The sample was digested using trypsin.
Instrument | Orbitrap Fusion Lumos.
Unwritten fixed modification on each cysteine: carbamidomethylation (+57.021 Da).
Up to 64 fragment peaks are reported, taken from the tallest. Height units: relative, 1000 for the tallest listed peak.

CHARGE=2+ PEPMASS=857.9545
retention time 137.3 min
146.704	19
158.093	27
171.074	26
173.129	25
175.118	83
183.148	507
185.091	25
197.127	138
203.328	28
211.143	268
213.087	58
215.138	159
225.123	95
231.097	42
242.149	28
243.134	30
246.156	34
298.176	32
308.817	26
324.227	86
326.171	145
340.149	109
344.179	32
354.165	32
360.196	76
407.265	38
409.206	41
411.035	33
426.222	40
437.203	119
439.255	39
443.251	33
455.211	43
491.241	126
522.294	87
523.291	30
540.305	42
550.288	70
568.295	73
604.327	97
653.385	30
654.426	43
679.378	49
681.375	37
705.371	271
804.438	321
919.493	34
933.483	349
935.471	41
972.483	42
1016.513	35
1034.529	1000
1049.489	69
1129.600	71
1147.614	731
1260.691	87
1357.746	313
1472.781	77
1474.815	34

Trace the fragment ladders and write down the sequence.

Neutral mass 1713.894 Da (precursor m/z 857.9545, 2+).

y series from the C-terminal end, starting value H2O + H+ (19.018):
y1 175.118: +156.100 = R
y2 246.156: +71.038 = A
y3 360.196: +114.040 = N
y4 491.241: +131.045 = M
y5 604.327: +113.086 = L/I
y6 705.371: +101.044 = T
y7 804.438: +99.067 = V
y8 933.483: +129.045 = E
y9 1034.529: +101.046 = T
y10 1147.614: +113.085 = L/I
y11 1260.691: +113.077 = L/I
y12 1357.746: +97.055 = P
y13 1472.781: +115.035 = D
Intact peptide (MH+) less the final y ion: 242.12 = a mass that would fit E + L/I, or K + N, or N + Q

b-ion series, N-terminus onward, starting at 1.007 (a proton):
b2 243.134: +242.127 = a mass that would fit E + L/I, or K + N
b4 455.211: +212.077 = a mass that would fit D + P
b5 568.295: +113.084 = L/I
b6 681.375: +113.080 = L/I

These steps get as far as (242.127 Da)DPLLTEVTLMNAR, leaving the gaps open. Mass does not tell L from I, so L stands for either.

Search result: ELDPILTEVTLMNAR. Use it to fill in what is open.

242.127 Da is EL, whose residues add up to 242.127.
Total: 1713.897 Da calculated, 1713.894 Da from the precursor.

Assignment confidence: almost certain, 99%
Identified fragments: 158.09 = y1-NH3, 175.12 = y1, 183.15 = internal PI-CO, 185.09 = internal DP-CO, 211.14 = internal PI, 213.09 = internal DP, 215.14 = a2, 225.12 = b2-H2O, 231.10 = internal TE, 243.13 = b2, 246.16 = y2, 324.23 = internal PIL, 326.17 = internal LDP, 340.15 = b3-H2O, 344.18 = internal LTE, 360.20 = y3, 437.20 = b4-H2O, 439.26 = internal LDPI, 443.25 = internal LTEV, 455.21 = b4, 491.24 = y4, 540.31 = a5, 550.29 = b5-H2O, 568.30 = b5, 604.33 = y5, 653.39 = a6, 679.38 = y12++, 681.38 = b6, 705.37 = y6, 804.44 = y7, 933.48 = y8, 1016.51 = y9-H2O, 1034.53 = y9, 1129.60 = y10-H2O, 1147.61 = y10, 1260.69 = y11, 1357.75 = y12, 1472.78 = y13